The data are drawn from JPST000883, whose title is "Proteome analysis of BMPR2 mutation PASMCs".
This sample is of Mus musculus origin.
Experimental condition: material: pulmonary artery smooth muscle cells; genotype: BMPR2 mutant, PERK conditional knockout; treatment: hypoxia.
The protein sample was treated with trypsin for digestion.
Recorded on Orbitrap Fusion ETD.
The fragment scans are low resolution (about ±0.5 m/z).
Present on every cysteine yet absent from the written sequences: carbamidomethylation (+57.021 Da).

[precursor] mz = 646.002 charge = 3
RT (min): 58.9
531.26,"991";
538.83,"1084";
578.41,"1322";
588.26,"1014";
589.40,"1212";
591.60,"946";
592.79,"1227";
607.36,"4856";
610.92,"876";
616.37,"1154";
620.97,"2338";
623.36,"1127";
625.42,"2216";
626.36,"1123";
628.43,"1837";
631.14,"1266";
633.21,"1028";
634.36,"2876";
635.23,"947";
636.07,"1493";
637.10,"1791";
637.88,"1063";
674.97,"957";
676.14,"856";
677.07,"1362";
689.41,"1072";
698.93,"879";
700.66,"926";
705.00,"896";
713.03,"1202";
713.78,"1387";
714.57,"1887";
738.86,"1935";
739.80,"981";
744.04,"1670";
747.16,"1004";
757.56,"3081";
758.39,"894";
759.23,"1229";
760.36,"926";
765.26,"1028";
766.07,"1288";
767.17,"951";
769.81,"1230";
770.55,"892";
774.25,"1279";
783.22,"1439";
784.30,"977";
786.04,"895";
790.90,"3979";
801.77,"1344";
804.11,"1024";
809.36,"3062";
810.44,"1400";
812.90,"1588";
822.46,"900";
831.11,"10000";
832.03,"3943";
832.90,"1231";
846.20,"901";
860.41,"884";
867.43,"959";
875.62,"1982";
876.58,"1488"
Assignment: FQFSPLPVDEVSSPMKK, strong, 90%
Modifications: none; Chemical formula: C89H138N20O26S; Theoretical neutral mass: 1934.9812 Da; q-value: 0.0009; Neutral mass: 1934.984 Da; Residues whose order the peaks leave open: F1-Q2, S4-P5, L6-P14, M15-K17
Identified fragments:
| m/z | ion |
|---|---|
| 757.56 | y14 2+ |
| 831.11 | y15 2+ |
| 607.36 | b5 |
| 766.07 | b14 2+ |